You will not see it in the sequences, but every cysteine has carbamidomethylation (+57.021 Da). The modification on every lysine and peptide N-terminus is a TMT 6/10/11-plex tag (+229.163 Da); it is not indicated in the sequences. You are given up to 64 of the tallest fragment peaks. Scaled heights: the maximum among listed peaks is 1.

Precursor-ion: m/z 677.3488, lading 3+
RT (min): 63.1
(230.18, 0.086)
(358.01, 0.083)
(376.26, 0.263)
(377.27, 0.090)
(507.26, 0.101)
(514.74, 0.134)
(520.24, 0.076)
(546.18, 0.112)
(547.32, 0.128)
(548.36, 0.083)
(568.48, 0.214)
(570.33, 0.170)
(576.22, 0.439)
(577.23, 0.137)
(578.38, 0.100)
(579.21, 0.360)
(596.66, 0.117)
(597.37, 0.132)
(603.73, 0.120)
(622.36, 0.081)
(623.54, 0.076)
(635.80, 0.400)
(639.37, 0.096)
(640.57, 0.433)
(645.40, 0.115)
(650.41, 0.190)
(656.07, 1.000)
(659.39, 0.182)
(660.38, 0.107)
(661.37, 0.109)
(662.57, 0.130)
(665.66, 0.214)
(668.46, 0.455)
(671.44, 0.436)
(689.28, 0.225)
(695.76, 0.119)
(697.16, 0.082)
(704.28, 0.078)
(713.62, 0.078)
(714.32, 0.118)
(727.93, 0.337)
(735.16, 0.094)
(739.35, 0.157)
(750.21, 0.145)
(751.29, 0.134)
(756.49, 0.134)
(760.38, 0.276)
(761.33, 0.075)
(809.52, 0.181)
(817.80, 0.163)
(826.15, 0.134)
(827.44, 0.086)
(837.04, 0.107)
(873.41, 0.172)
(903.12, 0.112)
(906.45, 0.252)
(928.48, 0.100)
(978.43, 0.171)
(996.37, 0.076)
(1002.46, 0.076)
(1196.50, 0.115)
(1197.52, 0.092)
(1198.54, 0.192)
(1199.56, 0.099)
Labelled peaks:
* 576.22 = y_5
* 689.28 = y_6
* 760.38 = y_7
* 873.41 = y_8
* 1002.46 = y_9
* 714.32 = b_4
* 514.74 = b_7^2
* 579.21 = b_8^2
* 635.80 = b_9^2
* 727.93 = b_11^2
* 756.49 = b_12^2
* 928.48 = b_15^2
* 570.33 = b_8-18^2
* 827.44 = y_15^2 or b_13-18^2
* 761.33 = y_7 isotope
Leading candidate: M(ox)TVHEGQELALGCLAR
Reliability: 99%
PTMs: oxidation on M1; Precursor error: -2.1 ppm; Matched intensity: 28%; Bond coverage: 8 of 15; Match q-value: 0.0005; From protein: Immunoglobulin superfamily member 8 (IGSF8, Q969P0); Order not shown by the fragments: M1-H4, E5-Q7, C13-A15

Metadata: The specimen is from Homo sapiens. Peptides were produced with trypsin as the protease. Precursors were fragmented using CID; instrument: Orbitrap Fusion. MS2 resolution: low (0.5 m/z tolerance).